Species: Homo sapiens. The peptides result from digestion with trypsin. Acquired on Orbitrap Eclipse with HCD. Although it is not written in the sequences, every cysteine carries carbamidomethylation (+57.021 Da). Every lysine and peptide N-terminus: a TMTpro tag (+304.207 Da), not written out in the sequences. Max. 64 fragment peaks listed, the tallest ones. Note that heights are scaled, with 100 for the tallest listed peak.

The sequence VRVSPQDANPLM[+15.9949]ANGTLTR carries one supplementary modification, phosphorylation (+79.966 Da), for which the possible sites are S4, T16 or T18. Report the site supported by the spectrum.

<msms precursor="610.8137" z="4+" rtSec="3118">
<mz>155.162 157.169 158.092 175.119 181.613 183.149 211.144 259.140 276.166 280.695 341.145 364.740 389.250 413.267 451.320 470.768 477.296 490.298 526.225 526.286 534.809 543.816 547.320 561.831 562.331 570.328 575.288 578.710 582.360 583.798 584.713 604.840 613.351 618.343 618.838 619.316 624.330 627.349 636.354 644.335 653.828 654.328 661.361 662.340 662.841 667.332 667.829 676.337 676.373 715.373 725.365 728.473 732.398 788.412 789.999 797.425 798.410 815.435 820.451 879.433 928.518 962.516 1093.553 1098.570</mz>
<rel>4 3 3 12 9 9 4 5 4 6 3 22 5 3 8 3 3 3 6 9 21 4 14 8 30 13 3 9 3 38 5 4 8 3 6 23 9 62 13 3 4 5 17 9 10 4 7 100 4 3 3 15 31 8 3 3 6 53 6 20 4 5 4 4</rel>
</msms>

Evidence: b7++ at 583.798, b9++ at 676.337 and y7 at 732.398. Fits S4. Does not fit T16. b7++ at 583.798, b9++ at 676.337 and y7 at 732.398 can be matched with the modification on S4, but not with it on T18. The site turns out to be S4: VRVS[+79.9663]PQDANPLM[+15.9949]ANGTLTR.

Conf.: near certain, 99%
Fragment ions:
175.119	y1
276.166	y2
389.250	y3
490.298	y4
547.320	y5
661.361	y6
732.398	y7
879.433	y8
280.695	b2++
526.286	b6++
583.798	b7++
619.316	b8++
676.337	b9++
158.092	y1-NH3
259.140	y2-NH3
644.335	y6-NH3
715.373	y7-NH3
815.435	y8-CH4SO
928.518	y9-CH4SO
728.473	b4-H3PO4
364.740	b4-H3PO4++
413.267	b5-H3PO4++
477.296	b6-H3PO4++
534.809	b7-H3PO4++
575.288	b7-NH3++
570.328	b8-H3PO4++
627.349	b9-H3PO4++
667.332	b9-H2O++
667.829	b9-NH3++
183.149	int(PL-CO)
211.144	int(PL)
341.145	int(PQD)
526.225	int(PQDAN)